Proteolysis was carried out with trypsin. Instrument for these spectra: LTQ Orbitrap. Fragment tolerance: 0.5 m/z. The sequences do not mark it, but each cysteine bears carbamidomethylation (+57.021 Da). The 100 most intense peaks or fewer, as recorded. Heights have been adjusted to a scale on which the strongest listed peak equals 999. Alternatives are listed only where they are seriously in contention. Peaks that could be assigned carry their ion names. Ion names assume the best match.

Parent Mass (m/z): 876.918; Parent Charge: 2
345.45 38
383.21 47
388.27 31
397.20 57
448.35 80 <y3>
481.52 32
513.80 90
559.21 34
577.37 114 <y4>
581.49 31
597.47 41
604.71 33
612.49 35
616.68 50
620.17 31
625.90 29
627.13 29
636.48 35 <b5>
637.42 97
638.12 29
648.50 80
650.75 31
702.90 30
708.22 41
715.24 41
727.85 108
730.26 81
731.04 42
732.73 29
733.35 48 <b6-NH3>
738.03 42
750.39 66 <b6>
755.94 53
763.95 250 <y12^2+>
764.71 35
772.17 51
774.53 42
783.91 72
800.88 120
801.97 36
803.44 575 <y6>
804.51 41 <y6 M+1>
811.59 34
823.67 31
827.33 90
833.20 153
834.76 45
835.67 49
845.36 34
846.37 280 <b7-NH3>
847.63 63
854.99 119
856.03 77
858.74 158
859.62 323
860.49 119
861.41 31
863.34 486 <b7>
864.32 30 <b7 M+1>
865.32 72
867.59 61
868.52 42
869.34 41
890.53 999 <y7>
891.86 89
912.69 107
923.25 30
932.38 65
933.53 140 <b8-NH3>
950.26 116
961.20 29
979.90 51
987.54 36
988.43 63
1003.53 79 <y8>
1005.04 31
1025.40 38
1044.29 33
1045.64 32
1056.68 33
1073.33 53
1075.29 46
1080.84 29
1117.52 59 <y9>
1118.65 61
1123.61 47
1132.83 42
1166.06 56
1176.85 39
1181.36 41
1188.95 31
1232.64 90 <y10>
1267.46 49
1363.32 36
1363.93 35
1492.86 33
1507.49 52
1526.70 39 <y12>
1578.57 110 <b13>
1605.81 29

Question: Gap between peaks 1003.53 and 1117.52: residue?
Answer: Difference 113.99, in line with asparagine (N) (residue mass 114.04).

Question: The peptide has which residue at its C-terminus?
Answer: Residue: arginine (R).

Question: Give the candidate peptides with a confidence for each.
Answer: LIYMDNISPEECIR [0.99]

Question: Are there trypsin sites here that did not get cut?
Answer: Count: 0.

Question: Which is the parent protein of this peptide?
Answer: Ribosome biogenesis protein BMS1 (BMS1, Q08965), residues 552 to 565.

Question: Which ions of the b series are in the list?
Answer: b5, b6, b7 and b13.

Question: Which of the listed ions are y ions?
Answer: y3, y4, y6, y7, y8, y9, y10 and y12.